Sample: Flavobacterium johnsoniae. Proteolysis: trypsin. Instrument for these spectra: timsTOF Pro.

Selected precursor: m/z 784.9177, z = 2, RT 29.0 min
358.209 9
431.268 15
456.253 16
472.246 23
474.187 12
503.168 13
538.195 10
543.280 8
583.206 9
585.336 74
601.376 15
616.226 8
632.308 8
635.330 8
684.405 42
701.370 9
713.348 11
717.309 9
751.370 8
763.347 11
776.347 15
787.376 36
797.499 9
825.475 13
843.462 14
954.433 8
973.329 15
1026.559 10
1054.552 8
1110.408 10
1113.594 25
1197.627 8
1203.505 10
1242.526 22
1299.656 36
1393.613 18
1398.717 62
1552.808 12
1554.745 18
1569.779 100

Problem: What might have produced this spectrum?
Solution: {"AVVGESNDIVLNNPK": "99%"}

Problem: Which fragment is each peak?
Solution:
y3 358.209
b5 456.253
y4 472.246
b6 543.280
y5 585.336
y6 684.405
y7 797.499
y9 1026.559
y10 1113.594
y12 1299.656
y13 1398.717

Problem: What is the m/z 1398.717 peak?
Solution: The peak at m/z 1398.717 is assigned to y13, which represents the last 13 residues (VGESNDIVLNNPK), charge 1+.

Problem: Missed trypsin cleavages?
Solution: None were missed.